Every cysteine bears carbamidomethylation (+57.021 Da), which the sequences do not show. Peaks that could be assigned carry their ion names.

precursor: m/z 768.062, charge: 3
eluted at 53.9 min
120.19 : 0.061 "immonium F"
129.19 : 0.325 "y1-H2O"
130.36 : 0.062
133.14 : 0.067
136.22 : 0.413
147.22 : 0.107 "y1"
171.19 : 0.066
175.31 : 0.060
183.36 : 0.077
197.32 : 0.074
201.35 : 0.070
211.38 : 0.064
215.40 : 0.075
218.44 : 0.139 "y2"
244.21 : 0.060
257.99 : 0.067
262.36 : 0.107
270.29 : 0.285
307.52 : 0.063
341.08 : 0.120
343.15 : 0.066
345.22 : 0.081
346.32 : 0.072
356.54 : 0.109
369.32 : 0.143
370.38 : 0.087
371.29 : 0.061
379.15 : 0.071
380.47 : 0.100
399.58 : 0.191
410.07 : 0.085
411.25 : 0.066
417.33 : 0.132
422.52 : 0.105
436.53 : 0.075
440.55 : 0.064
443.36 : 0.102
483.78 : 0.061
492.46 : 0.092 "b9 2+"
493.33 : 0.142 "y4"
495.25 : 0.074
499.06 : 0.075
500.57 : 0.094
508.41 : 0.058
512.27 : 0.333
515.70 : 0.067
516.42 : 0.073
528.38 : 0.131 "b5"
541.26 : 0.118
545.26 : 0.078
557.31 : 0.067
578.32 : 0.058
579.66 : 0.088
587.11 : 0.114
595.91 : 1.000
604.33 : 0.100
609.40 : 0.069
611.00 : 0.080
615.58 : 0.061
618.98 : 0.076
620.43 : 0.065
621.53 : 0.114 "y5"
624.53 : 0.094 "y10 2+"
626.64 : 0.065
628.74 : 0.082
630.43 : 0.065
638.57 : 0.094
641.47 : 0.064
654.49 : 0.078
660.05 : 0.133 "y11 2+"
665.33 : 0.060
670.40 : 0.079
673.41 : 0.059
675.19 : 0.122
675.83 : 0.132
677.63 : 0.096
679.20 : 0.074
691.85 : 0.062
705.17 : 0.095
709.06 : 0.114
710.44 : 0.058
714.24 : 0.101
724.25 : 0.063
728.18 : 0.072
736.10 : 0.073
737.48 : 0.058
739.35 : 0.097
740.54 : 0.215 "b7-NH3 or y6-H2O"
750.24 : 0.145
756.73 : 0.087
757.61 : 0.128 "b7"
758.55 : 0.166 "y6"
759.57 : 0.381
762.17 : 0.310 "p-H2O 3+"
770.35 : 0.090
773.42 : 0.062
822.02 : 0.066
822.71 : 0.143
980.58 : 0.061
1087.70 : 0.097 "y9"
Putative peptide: KVDGQQTIIACIESHQFQAK picked at isotope +1
Certainty: highly likely
PTMs: only the fixed ones; Calculated mass: 2300.1583 Da; Explained intensity: 20%; Cleavages seen: 10 of 19; Neutral mass: 2301.164 Da (M+1 peak)

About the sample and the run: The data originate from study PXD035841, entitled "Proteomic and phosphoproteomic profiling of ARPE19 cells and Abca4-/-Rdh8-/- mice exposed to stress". Organisms in this study: Homo sapiens and Mus musculus. Sample details: genotype: Abca4-/-Rdh8-/- double knockout; material: retina. Peptides were generated by digestion with trypsin. Data were collected with HCD fragmentation on Orbitrap Fusion Lumos. Fragment tolerance: 0.5 m/z.